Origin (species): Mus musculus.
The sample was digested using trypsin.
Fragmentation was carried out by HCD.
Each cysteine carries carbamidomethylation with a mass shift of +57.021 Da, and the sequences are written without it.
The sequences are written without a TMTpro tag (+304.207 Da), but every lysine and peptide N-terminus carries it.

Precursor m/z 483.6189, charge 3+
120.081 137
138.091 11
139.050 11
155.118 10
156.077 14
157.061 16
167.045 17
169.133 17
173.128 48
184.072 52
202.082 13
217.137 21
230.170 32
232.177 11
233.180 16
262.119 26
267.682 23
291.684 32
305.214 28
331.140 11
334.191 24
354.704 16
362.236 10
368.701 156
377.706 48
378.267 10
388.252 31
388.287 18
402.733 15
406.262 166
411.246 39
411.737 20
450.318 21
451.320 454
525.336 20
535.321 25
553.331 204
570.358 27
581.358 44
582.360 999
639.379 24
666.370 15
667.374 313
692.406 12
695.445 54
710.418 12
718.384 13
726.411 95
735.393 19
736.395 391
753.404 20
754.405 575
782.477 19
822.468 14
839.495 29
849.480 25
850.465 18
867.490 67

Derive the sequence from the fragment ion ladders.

Since the precursor at m/z 483.6189 has charge 3+, its neutral mass is 1447.835 Da.

We read the y series from the C-terminus, starting from water plus a proton (19.018):
y1 451.320: +432.302 = K(+304.21)
y2 582.360: +131.040 = M
y3 695.445: +113.085 = L/I
y4 782.477: +87.032 = S
Delta (MH+ - last y): 666.37 = an open gap

Stepping through the b ions from the N-terminus, beginning from a proton (1.007):
b1 406.262: +405.255 = T with the terminal +304.21
b2 553.331: +147.069 = F
b3 667.374: +114.043 = N
b4 754.405: +87.031 = S
b5 867.490: +113.085 = L/I
MH+ minus water minus the last b ion: 563.34 = a gap that could be K(+304.21) + M

The spectrum is assigned to TFNSIMK, calculated mass 1447.835 Da. The ladders do not distinguish L from I.

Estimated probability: 0.99
Assignments: y1 451.320, y2 582.360, y2^2 291.684, y3 695.445, y4 782.477, b1 406.262, b2 553.331, b3 667.374, b4 754.405, b5 867.490, b2-H2O 535.321, b4-H2O 736.395, b5-H2O 849.480, b5-NH3 850.465, a1 378.267, a2 525.336, a3 639.379, a4 726.411, a5 839.495, int. NS-H2O 184.072, int. NS 202.082, int. FN 262.119, Imm-F 120.081, intact tag 305.214